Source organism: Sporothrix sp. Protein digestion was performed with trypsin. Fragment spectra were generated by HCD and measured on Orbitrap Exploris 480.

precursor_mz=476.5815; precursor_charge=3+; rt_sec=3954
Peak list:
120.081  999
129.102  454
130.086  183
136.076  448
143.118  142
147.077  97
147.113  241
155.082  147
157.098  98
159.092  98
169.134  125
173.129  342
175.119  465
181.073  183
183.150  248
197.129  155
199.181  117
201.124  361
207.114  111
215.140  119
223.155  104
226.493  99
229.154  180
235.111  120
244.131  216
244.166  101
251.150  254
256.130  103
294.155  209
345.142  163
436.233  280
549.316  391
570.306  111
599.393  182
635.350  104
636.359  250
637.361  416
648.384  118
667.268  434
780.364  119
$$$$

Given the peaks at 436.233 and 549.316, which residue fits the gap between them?
Taking the difference yields 113.083, in agreement with leucine or isoleucine (L/I), residue mass 113.084.

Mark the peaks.
y1 +R = 175.12 | y3 +FN = 436.23 | y4 +L = 549.32 | y5 +V = 648.38 | b2 +HL = 251.15 | b6 = 667.27 | b7 +I = 780.36 | a2 = 223.16 | imm F = 120.08

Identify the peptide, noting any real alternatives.
HLEDGDIVLFNR, 99%

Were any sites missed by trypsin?
Missed sites: 0.

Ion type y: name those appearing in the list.
y1, y3, y4 and y5.

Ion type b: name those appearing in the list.
b2, b6 and b7.